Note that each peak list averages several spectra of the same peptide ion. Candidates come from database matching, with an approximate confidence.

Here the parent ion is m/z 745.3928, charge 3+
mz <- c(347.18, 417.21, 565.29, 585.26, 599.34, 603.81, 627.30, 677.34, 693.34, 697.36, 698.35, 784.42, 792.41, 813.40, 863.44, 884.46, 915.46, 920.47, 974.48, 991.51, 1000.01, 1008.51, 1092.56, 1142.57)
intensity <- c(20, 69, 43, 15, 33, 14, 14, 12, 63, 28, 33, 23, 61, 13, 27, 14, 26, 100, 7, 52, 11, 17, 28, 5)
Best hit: FAPIGLANMLNTAGAVQAFEAK
Match confidence: very high, 99%
Residues whose order the peaks leave open: F1-A2, P3-L6, A7-N8, A18-F19, E20-K22
Marked peaks:
- y3, 347.18
- y5, 565.29
- b6, 599.34
- y12++, 603.81
- y6, 693.34
- b8, 784.42
- y7, 792.41
- y8, 863.44
- b9, 915.46
- y9, 920.47
- y10-NH3, 974.48
- y10, 991.51
- y20-NH3++, 1000.01
- y20++, 1008.51
- y11, 1092.56
- b11, 1142.57

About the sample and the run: The analysed material came from Zea mays. Dissociation method: CID.